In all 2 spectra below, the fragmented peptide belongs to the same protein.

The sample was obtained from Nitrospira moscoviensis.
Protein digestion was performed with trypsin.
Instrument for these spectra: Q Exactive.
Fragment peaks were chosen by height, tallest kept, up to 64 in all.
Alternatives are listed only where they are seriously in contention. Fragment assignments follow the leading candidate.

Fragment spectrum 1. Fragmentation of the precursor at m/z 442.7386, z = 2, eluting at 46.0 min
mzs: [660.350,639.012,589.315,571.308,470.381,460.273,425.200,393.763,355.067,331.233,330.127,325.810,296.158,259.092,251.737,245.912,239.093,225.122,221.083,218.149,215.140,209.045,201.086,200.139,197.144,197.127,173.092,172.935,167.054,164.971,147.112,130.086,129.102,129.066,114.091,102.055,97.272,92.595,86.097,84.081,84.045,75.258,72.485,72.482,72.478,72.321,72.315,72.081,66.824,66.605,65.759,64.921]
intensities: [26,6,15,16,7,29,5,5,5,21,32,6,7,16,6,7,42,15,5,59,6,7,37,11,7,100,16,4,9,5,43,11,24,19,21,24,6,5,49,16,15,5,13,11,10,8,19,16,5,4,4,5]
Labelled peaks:
| m/z | ion |
|---|---|
| 147.112 | y1 |
| 218.149 | y2 |
| 331.233 | y3 |
| 460.273 | y4 |
| 589.315 | y5 |
| 660.350 | y6 |
| 225.122 | b2 |
| 296.158 | b3 |
| 425.200 | b4 |
| 129.102 | y1-H2O |
| 130.086 | y1-NH3 |
| 200.139 | y2-H2O |
| 571.308 | y5-H2O |
| 84.045 | a1 |
| 197.127 | a2 |
| 173.092 | internal AE-CO |
| 201.086 | internal AE |
| 259.092 | internal EE |
| 330.127 | internal AEE |
| 84.081 | immonium K-NH3 |
| 86.097 | immonium L/I |
| 102.055 | immonium E |
Top candidate: (-17.03)-QIAEEIAK (very high)

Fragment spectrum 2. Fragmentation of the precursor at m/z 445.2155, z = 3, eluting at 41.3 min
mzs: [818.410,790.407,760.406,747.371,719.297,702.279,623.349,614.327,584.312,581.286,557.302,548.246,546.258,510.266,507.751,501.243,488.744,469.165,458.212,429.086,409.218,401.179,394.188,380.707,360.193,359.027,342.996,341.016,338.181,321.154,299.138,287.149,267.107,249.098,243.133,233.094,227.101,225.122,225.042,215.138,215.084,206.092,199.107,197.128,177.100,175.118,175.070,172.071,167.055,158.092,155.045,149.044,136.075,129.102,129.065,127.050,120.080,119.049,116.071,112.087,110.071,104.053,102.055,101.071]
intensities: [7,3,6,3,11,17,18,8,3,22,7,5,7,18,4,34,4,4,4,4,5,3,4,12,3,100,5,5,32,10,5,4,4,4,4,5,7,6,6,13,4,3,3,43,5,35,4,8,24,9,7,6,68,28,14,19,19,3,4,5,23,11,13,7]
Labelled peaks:
| m/z | ion |
|---|---|
| 175.118 | y1 |
| 409.218 | y3 |
| 510.266 | y4 |
| 623.349 | y5 |
| 760.406 | y6 |
| 380.707 | y6²⁺ |
| 488.744 | y8²⁺ |
| 546.258 | y9²⁺ |
| 243.133 | b2 |
| 158.092 | y1-NH3 |
| 225.122 | b2-H2O |
| 102.055 | a1 |
| 215.138 | a2 |
| 469.165 | internal DSEH |
| 110.071 | immonium H |
| 112.087 | immonium R-NH3 |
| 120.080 | immonium F |
Top candidate: EIDSEHLTSFR (very high)

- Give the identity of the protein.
  Light-independent protochlorophyllide reductase subunit B-like C-terminal domain-containing protein (NITMOv2_0362, A0A0K2G763).

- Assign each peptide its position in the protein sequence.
  QIAEEIAK (108-115), EIDSEHLTSFR (241-251).

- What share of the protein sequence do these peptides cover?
  6% (19 of 333 residues).